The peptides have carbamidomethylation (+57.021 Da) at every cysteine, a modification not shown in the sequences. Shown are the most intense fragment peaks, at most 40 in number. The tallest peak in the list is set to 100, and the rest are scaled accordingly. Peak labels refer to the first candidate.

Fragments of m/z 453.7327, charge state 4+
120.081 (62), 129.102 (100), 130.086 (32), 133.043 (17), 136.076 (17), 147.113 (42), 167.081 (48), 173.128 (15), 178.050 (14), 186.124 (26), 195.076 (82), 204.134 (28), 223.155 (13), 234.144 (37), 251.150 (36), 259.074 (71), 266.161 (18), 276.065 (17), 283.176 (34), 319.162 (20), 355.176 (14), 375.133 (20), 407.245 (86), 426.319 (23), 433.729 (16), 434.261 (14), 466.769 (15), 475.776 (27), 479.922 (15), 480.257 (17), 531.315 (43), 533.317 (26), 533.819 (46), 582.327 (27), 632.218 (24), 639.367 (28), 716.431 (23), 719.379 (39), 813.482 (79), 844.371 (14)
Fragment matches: 147.113 y1+ +K, 234.144 y2+ +S, 434.261 y4+ +TV, 531.315 y5+ +P, 266.161 y5++, 716.431 y7+ +GK, 813.482 y8+ +P, 407.245 y8++, 475.776 y9++ +H, 639.367 y12++ +DVL, 719.379 y13++ +C, 479.922 y13+++, 129.102 y1-H2O+, 130.086 y1-NH3+, 466.769 y9-H2O++, 259.074 b2-NH3+, 632.218 b5-H2O+, 844.371 b7-H2O+, 186.124 internal GK, 223.155 internal LH-CO, 251.150 internal LH, 276.065 internal CD, 283.176 internal PGK, 375.133 internal VCD, 133.043 C(cam) immonium, 480.257 y13+++ iso1
Suggested sequence: QM(ox)VCDVLHPGKPTVSK
Confidence: very high
Competing matches: none
Formula: C77H130N22O24S2 | Monoisotopic mass: 1810.9070 Da | Precursor mass error: -2.9 ppm | Matched intensity: 67% | Bonds covered: 9 of 15 | Protein match: 40S ribosomal protein S24 (LOC113494829, A0A7E5VLP1)

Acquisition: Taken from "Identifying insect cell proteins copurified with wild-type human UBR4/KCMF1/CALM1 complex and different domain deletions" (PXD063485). Sample source (organism): Trichoplusia ni. Recorded for this sample: strain: High Five cells; material: purified recombinant human UBR4/KCMF1/CALM1 complex with copurified insect proteins; extract: HisTrap affinity and size-exclusion purification. Digestion was done with trypsin. Fragment spectra were generated by HCD and measured on Orbitrap Exploris 480.